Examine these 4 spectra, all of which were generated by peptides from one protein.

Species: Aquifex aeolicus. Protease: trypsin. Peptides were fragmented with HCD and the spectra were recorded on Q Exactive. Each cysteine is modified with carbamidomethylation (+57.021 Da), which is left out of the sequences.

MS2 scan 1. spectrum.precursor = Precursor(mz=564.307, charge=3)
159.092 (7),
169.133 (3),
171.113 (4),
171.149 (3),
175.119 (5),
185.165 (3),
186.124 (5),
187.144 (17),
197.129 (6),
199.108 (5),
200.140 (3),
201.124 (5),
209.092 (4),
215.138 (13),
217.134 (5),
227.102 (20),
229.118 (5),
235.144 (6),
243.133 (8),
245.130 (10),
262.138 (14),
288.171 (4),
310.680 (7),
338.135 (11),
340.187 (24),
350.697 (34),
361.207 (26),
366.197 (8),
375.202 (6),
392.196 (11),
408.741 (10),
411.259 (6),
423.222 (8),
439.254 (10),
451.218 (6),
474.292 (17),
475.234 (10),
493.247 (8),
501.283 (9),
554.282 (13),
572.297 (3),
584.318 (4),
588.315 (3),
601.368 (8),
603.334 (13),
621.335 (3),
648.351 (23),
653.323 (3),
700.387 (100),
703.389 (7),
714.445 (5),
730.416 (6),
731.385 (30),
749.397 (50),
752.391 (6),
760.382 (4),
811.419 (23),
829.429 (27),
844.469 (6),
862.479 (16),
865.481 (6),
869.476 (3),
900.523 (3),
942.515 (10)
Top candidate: AGKPFFTIEPEIVDK, probability 99%
Annotated peaks: 700.39 is y6 | 749.40 is b7 | 350.70 is y6²⁺ | 731.39 is b7-H2O | 829.43 is y7 | 361.21 is y3 | 340.19 is IEP internal | 811.42 is y7-H2O | 648.35 is b6 | 227.10 is EP internal | 474.29 is y4 | 187.14 is TI-CO internal | 862.48 is b8 | 262.14 is y2 | 215.14 is TI internal | 554.28 is PEIVD internal | 603.33 is y5 | 392.20 is PFF internal | 439.25 is PEIV internal | 245.13 is PF internal | 942.52 is y8 | 501.28 is b5 | 493.25 is PFFT internal | 366.20 is b7-H2O²⁺ | 243.13 is IE internal | 197.13 is TI-H2O internal | 375.20 is b7²⁺ | 844.47 is b8-H2O | 186.12 is GK internal | 199.11 is EP-CO internal | 217.13 is PF-CO internal | 209.09 is EP-H2O internal

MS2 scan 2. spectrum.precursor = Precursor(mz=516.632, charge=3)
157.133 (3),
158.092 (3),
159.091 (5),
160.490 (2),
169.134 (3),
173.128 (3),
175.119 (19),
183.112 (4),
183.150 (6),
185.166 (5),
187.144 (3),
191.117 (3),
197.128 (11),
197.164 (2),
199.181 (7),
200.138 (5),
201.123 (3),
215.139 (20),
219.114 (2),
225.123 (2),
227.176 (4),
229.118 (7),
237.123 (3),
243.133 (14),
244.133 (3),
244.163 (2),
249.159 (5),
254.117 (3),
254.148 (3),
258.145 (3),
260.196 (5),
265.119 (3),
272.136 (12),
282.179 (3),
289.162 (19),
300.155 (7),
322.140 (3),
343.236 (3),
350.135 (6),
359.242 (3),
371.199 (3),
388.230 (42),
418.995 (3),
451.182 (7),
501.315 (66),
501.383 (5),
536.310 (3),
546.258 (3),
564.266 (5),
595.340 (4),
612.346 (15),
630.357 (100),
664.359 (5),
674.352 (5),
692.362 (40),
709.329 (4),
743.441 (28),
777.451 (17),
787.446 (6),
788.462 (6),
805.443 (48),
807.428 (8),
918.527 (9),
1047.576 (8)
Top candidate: KITYGELLELVNR, probability 99%
Annotated peaks: 630.36 is y5 | 501.32 is y4 | 805.44 is b7 | 388.23 is y3 | 692.36 is b6 | 743.44 is y6 | 215.14 is IT internal | 289.16 is y2 | 175.12 is y1 | 777.45 is a7 | 612.35 is y5-H2O | 243.13 is EL internal | 272.14 is y2-NH3 | 197.13 is IT-H2O internal | 918.53 is b8 | 1047.58 is b9 | 300.16 is GEL internal | 451.18 is TYGE internal | 199.18 is LL-CO internal | 350.14 is YGE internal | 674.35 is b6-H2O | 227.18 is LL internal | 343.24 is b3 | 237.12 is TY-CO internal | 187.14 is IT-CO internal | 322.14 is TYG internal | 265.12 is TY internal | 158.09 is y1-NH3 | 225.12 is EL-H2O internal

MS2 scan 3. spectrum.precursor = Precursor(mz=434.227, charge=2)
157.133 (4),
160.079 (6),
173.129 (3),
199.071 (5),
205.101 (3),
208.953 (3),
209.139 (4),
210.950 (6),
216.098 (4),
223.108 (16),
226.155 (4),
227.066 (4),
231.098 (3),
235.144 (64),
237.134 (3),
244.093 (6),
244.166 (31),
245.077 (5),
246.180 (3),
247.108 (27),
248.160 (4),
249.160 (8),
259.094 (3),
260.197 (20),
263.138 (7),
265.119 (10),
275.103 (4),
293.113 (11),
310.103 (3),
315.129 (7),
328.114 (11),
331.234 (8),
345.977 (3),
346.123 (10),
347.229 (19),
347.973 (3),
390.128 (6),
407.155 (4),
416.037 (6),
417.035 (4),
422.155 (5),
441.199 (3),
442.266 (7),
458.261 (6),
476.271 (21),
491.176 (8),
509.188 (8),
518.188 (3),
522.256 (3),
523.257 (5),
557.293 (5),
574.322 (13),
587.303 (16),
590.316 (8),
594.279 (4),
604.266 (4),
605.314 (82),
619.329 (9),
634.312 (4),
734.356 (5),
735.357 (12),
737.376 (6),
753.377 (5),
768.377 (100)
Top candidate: VYEESIK, probability 99%
Annotated peaks: 768.38 is y6 | 605.31 is y5 | 235.14 is a2 | 476.27 is y4 | 260.20 is y2 | 347.23 is y3 | 587.30 is y5-H2O | 293.11 is YE internal | 328.11 is EES-H2O internal | 265.12 is YE-CO internal | 346.12 is EES internal | 509.19 is YEES internal | 263.14 is b2 | 458.26 is y4-H2O | 422.16 is YEE internal | 275.10 is YE-H2O internal | 259.09 is EE internal | 231.10 is EE-CO internal

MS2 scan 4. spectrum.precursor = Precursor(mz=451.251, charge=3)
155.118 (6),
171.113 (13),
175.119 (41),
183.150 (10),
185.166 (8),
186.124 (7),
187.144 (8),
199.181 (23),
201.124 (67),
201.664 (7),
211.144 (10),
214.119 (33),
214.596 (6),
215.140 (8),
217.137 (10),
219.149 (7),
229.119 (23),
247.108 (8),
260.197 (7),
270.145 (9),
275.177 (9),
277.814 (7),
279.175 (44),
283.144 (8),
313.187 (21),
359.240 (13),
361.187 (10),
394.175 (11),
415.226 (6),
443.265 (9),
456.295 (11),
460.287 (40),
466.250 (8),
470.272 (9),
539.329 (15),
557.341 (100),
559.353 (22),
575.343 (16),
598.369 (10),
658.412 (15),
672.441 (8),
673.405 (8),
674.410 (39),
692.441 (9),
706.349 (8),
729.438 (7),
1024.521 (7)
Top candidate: VNVFYTAPTAIR, probability 99%
Annotated peaks: 557.34 is y5 | 279.18 is y5²⁺ | 175.12 is y1 | 460.29 is y4 | 214.12 is b2 | 313.19 is b3 | 539.33 is y5-H2O | 359.24 is y3 | 361.19 is NVF internal | 443.27 is y4-NH3 | 270.15 is TAP internal | 706.35 is b6-H2O | 186.12 is a2

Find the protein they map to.
Propionate--CoA ligase (acs, O67872).

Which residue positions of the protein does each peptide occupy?
VYEESIK (34-40), KITYGELLELVNR (110-122), VNVFYTAPTAIR (352-363), AGKPFFTIEPEIVDK (437-451).

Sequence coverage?
Out of 510 residues, 47; that is 9%.